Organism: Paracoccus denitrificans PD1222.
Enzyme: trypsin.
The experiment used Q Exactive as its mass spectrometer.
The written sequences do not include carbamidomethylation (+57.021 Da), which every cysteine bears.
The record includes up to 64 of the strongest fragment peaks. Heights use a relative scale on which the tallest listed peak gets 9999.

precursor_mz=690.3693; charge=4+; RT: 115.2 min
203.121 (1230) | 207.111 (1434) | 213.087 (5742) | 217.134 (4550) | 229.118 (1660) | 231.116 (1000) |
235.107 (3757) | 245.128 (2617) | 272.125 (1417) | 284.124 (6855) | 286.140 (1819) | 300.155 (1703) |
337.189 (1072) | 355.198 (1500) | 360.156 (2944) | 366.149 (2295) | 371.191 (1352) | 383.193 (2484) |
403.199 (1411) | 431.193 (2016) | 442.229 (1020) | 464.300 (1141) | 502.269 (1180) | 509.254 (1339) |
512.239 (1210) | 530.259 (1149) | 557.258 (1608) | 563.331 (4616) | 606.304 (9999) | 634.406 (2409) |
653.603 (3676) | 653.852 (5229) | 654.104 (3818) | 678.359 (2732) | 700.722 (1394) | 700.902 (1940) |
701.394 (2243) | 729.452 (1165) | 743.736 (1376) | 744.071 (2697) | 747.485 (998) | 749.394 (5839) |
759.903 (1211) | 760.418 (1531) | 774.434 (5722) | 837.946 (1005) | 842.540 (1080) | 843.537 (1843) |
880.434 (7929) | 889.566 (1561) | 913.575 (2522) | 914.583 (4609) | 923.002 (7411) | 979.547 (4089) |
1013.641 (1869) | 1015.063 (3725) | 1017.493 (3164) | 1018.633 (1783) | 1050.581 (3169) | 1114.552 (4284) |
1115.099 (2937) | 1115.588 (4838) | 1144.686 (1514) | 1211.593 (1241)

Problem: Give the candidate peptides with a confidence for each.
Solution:
  FPDAVEAAIGIRPPLPPHMADLFQR | confident, 99%

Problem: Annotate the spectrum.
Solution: 563.331 -> y4, 678.359 -> y5 +D, 749.394 -> y6 +A, 880.434 -> y7 +M, 1017.493 -> y8 +H, 509.254 -> y8^2+, 1114.552 -> y9 +P, 1211.593 -> y10 +P, 606.304 -> y10^2+, 442.229 -> y11^3+ +L, 759.903 -> y13^2+ +PP, 837.946 -> y14^2+ +R, 923.002 -> y16^2+ +GI, 979.547 -> y17^2+ +I, 1015.063 -> y18^2+ +A, 1050.581 -> y19^2+ +A, 700.722 -> y19^3+, 1115.099 -> y20^2+ +E, 743.736 -> y20^3+, 653.603 -> y24^4+, 245.128 -> b2 +FP, 360.156 -> b3 +D, 431.193 -> b4 +A, 530.259 -> b5 +V, 774.434 -> b15^2+, 217.134 -> a2, 403.199 -> a4, 502.269 -> a5, 213.087 -> internal PD, 229.118 -> internal VE, 272.125 -> internal EAA, 284.124 -> internal PDA, 286.140 -> internal DAV, 300.155 -> internal AVE, 371.191 -> internal AVEA, 383.193 -> internal PDAV, 464.300 -> internal IRPP, 512.239 -> internal PDAVE, 653.852 -> y24^4+ 13C, 654.104 -> y24^4+ 13C2, 744.071 -> y20^3+ 13C